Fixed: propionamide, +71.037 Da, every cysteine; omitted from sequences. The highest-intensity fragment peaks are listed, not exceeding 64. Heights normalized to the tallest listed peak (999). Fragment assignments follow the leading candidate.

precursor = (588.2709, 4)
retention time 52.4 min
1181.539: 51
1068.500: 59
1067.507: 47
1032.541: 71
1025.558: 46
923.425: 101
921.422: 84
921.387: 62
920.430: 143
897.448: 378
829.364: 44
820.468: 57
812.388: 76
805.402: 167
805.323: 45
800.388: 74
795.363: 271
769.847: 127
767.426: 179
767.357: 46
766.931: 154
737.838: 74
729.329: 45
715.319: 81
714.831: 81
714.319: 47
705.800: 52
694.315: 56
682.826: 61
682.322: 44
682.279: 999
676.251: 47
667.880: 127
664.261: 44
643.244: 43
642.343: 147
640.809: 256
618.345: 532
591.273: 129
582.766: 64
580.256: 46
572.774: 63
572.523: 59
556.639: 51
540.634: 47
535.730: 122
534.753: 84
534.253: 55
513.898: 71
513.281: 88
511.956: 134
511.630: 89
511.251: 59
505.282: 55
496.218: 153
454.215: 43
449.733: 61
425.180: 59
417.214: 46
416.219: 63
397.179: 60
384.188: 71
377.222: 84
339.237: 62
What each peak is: {"y3": 377.222, "y4": 505.282, "y5": 642.343, "y6": 805.402, "y7": 920.430, "y8": 1067.507, "y8^2": 534.253, "y9": 1181.539, "y9^2": 591.273, "y10^2": 640.809, "y11^2": 714.319, "b4": 425.180, "b5": 496.218, "b7": 682.279, "b8": 795.363, "b9": 923.425, "b10^2": 535.730, "y9-NH3^2": 582.766, "y12-NH3^2": 769.847, "b7-H2O": 664.261}
First choice: ASEHAADIQM[Oxidation]VNFDYHQMVK
Probability correct: 0.99
Other candidates: none found
Chemical formula: C101H152N28O33S2 | Calculated monoisotopic mass: 2349.0518 Da | Intensity explained: 45% | Bond coverage: 13 of 19 | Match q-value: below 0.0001 | Species: Homo sapiens | Observed mass: 2349.054 Da | Residues whose order the peaks leave open: A1-H4, A6-D7, M18-K20

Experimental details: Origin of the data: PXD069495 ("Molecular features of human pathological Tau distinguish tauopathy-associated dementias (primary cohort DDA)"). The sample was prepared from Homo sapiens. Experimental condition: material: cerebral cortex; clinical group: chronic traumatic encephalopathy; extract: sarkosyl-insoluble fraction. The peptides come from proteins digested with trypsin. Instrument = timsTOF Pro.